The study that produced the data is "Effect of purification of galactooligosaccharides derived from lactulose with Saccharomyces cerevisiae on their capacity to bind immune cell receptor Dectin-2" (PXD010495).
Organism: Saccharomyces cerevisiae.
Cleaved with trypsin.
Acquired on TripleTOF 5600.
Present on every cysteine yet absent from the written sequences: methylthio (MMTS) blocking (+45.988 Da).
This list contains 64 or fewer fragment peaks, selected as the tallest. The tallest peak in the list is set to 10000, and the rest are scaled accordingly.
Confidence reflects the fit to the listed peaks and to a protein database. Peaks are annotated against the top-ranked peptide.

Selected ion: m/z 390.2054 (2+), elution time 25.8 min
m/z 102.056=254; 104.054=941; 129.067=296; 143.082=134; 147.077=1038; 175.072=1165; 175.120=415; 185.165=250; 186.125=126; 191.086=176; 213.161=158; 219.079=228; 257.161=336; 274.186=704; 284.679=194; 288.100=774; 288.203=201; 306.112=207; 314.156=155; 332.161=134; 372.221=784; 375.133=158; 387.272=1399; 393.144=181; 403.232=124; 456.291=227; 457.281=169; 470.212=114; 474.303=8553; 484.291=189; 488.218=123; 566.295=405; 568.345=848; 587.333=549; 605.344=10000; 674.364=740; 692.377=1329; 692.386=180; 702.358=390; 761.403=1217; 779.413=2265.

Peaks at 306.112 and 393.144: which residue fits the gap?
The two peaks differ by 87.032; this matches serine (S), residue mass 87.032.

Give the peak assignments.
175.120 = y1 +R, 274.186 = y2 +V, 387.272 = y3 +L, 474.303 = y4 +S, 605.344 = y5 +M, 692.377 = y6 +S, 175.072 = b2 +SS, 306.112 = b3 +M, 393.144 = b4 +S, 257.161 = y2-NH3, 456.291 = y4-H2O, 457.281 = y4-NH3, 587.333 = y5-H2O, 674.364 = y6-H2O, 288.100 = b3-H2O, 375.133 = b4-H2O, 488.218 = b5-H2O, 147.077 = a2, 779.413 = precursor, 185.165 = int. LV-CO, 191.086 = int. SM-CO, 213.161 = int. LV, 219.079 = int. SM, 104.054 = immonium M

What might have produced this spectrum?
SSMSLVR, probability 99%

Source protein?
Invertase 2 (SUC2, P00724), residues 324 to 330.

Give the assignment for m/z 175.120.
The ion y1 gives the peak at m/z 175.120; it corresponds to the last residue (R), charge 1+.

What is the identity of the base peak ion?
Identity of m/z 605.344: y5 - the last 5 residues (MSLVR), charge 1+.